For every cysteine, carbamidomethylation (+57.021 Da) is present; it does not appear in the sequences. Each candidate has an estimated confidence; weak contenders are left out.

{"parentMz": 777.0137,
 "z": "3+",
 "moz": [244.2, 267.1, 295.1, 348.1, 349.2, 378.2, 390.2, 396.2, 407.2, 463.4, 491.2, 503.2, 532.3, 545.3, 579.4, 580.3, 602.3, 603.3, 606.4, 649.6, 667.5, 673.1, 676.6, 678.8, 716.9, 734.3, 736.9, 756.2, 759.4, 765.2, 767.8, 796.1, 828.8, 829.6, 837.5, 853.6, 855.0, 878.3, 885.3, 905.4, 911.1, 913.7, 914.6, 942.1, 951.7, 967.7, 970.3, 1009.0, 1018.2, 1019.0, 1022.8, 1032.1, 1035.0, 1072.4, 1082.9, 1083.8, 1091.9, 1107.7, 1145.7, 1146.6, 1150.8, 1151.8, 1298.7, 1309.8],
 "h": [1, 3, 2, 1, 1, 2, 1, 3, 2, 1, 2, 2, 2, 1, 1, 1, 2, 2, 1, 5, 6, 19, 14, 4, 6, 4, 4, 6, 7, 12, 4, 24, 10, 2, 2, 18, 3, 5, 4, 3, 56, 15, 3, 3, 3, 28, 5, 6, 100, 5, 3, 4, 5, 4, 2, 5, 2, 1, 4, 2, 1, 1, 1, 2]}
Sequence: YMTIDDPEQFAQDHLAFCK
How sure: 99%
Modified residues: only the fixed ones | Molecular formula: C103H149N25O33S2 | Theoretical neutral mass: 2328.0191 Da | Matched intensity: 58% | Backbone bonds with an ion: 5 of 18 | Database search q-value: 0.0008 | Source protein: tRNA uridine(34) hydroxylase (trhO, A6QKH7) | Species: Staphylococcus aureus | Neutral mass: 2328.019 Da | Order taken from the database: Y1-M2, P7-K19
Fragment annotation:
267.1  a2
295.1  b2
396.2  b3
491.2  b4-H2O
673.1  y17-H2O^3+
796.1  y13^2+
853.6  y14^2+
911.1  y15^2+
967.7  y16^2+
1009.0  y17-H2O^2+
1018.2  y17^2+ or y8

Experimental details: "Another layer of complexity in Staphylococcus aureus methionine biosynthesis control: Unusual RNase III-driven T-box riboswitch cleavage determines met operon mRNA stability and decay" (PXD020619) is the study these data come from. This sample is of Staphylococcus aureus subsp. aureus str. Newman origin. Recorded for this sample: strain: Newman; material: cells; medium: chemically defined medium without methionine; treatment: methionine addition after methionine deprivation; dose: 10 mM methionine. Proteins were proteolysed with trypsin. MS2 resolution: low (0.5 m/z tolerance).